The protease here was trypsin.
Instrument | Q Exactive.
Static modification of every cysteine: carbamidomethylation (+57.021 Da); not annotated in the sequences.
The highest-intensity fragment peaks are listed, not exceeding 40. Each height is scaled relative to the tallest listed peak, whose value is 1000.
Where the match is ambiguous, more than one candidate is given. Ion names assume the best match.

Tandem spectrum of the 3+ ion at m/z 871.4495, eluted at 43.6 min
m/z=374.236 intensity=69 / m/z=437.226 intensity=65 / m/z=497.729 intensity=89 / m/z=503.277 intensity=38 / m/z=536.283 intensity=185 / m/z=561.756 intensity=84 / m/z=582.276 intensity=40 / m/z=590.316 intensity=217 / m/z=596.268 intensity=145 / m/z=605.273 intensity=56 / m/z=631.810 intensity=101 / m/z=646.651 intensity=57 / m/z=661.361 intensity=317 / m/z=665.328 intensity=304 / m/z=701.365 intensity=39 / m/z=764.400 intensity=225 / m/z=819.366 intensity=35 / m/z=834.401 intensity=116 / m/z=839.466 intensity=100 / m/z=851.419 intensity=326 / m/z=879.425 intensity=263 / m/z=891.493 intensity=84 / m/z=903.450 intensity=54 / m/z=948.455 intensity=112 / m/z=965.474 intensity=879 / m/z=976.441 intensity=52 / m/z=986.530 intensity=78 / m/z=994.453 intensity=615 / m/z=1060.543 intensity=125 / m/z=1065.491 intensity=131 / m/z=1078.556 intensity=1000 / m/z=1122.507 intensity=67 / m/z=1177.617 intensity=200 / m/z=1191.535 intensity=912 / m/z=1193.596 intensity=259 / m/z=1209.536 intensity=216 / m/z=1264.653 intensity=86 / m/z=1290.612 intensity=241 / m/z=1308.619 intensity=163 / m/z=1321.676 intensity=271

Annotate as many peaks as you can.
y3	374.236
y4	503.277
y5	590.316
y6	661.361
y7	851.419
y8	965.474
y9	1078.556
y10	1177.617
y11	1264.653
y12	1321.676
y23++	1193.596
b9	891.493
y7-NH3	834.401
y8-NH3	948.455
y9-H2O	1060.543
int. PPGGQV	536.283

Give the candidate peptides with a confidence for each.
LLPPGGQVEVDDAGSVINW(+3.99)ASENLK - 90%

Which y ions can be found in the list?
y3, y4, y5, y6, y7, y8, y9, y10, y11, y12 and y23.